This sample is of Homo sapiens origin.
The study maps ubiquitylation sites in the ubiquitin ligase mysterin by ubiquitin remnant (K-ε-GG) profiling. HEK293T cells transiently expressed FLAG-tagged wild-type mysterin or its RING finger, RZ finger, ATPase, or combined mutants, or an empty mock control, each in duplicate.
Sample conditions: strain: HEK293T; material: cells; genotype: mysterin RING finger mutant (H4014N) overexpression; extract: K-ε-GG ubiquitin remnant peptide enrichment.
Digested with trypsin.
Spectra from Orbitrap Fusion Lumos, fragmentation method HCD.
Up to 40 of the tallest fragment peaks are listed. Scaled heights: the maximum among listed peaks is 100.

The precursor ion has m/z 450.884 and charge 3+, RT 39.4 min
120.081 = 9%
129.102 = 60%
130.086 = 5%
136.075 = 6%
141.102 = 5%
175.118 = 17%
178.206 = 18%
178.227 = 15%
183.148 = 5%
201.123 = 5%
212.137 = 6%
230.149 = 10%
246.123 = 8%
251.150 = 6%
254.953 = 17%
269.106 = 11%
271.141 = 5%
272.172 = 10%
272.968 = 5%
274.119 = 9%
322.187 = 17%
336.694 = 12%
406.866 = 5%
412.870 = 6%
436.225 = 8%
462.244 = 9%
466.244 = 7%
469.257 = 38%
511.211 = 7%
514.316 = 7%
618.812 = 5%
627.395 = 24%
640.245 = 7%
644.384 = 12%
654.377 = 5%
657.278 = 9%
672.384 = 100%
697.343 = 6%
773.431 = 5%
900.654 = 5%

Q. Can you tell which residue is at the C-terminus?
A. Residue: arginine (R).

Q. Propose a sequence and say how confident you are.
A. HMQNEK[GG]FFR [almost certain, 99%]

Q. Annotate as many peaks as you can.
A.
- 120.081: imm F
- 175.118: y1
- 269.106: b2
- 322.187: y2
- 469.257: y3
- 511.211: b4
- 640.245: b5

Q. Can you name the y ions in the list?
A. y1, y2 and y3.

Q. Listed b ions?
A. b2, b4 and b5.

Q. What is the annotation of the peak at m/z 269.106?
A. Identity of m/z 269.106: b2 - the first 2 residues (HM), charge 1+.